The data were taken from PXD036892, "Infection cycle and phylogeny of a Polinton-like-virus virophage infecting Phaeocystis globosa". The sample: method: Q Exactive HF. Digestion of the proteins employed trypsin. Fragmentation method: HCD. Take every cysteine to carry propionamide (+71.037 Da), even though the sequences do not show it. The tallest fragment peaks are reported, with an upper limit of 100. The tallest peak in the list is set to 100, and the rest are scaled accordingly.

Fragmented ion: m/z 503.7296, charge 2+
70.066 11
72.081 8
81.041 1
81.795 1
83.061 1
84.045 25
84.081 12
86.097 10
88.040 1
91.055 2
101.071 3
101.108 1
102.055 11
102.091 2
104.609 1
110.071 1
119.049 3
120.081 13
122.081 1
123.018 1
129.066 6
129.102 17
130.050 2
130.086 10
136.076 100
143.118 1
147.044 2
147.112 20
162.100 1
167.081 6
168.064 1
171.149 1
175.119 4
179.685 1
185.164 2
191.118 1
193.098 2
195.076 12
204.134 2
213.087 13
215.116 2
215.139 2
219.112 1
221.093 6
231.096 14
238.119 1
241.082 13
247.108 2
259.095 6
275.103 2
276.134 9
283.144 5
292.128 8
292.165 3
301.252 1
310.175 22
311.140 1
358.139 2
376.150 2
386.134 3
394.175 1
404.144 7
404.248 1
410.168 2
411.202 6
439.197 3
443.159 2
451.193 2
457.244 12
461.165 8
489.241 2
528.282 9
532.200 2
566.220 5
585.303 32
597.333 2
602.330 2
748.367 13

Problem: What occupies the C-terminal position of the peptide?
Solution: Residue: lysine (K).

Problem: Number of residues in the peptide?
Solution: Its length is 8 residues.

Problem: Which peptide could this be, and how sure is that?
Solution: EEYGAFYK
Estimated probability: 99%
Alternative assignments: none

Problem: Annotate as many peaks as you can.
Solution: 84.045: Imm-E-H2O, 84.081: Imm-K-NH3, 101.071: internal GA-CO, 101.108: Imm-K, 102.055: a1, 120.081: Imm-F, 129.066: internal GA, 129.102: y1-H2O, 130.086: y1-NH3, 136.076: Imm-Y, 147.112: y1, 191.118: internal AF-CO, 193.098: internal YG-CO, 219.112: internal AF, 221.093: internal YG, 231.096: a2, 241.082: b2-H2O, 259.095: b2, 276.134: internal GAF, 283.144: internal FY-CO, 292.128: internal YGA, 292.165: y2-H2O, 310.175: y2, 311.140: internal FY, 404.144: b3-H2O, 439.197: internal YGAF, 457.244: y3, 461.165: b4-H2O, 528.282: y4, 532.200: b5-H2O, 585.303: y5, 748.367: y6